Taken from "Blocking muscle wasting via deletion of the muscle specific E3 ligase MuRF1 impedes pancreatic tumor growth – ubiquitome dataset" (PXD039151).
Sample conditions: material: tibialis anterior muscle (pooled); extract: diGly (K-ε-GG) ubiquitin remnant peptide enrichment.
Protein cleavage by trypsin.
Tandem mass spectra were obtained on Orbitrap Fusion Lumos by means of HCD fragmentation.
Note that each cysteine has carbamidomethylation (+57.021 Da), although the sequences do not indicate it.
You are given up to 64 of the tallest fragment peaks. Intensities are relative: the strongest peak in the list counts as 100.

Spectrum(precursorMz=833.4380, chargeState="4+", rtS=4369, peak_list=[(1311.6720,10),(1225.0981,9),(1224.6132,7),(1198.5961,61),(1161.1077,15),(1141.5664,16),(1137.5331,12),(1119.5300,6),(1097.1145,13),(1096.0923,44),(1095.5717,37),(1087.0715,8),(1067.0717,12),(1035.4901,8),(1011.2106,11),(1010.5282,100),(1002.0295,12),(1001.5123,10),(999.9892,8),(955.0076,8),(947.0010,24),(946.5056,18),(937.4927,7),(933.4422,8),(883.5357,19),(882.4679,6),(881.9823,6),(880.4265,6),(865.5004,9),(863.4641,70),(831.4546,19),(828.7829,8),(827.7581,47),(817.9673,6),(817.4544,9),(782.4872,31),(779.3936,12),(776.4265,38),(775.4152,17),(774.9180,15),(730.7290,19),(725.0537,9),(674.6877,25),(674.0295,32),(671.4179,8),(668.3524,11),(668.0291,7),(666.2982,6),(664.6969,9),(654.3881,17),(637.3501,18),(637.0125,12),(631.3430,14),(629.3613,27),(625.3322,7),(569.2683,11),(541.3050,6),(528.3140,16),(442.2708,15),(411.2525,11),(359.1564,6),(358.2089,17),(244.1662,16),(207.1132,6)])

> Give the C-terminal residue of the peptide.
K = lysine.

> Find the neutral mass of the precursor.
Taking the proton mass 1.00728 off the m/z and then multiplying by 4 gives 3329.723 Da.

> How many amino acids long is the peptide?
30 residues.

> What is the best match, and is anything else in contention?
  ARLEALKTPGTWSHITEQIGMFSFTGLNPK, probability 0.99

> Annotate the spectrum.
y2: 244.1662
y3: 358.2089
internal TEQ: 359.1564
b8^2: 442.2708
y5: 528.3140
b5: 541.3050
y6: 629.3613
b17^3: 631.3430
b6: 654.3881
internal PGTWSH: 666.2982
b18^3: 674.0295
b20^3: 730.7290
b14^2: 774.9180
b14^2 isotope: 775.4152
y7: 776.4265
b7: 782.4872
b15^2: 831.4546
y8: 863.4641
b16^2: 881.9823
b8: 883.5357
b17-H2O^2: 937.4927
b17^2: 946.5056
b17^2 isotope: 947.0010
b18-H2O^2: 1001.5123
b18-NH3^2: 1002.0295
y9: 1010.5282
b19^2: 1067.0717
b20-NH3^2: 1087.0715
b20^2: 1095.5717
y10: 1141.5664
b21^2: 1161.1077
y11: 1198.5961
y22^2: 1224.6132
y12: 1311.6720

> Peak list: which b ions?
b5, b6, b7, b8, b14, b15, b16, b17, b18, b19, b20 and b21.

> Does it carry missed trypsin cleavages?
Total missed: 2 (after R2 and K7).

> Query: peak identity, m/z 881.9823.
Assignment for m/z 881.9823: b16^2, i.e. the first 16 residues (ARLEALKTPGTWSHIT), charge 2+.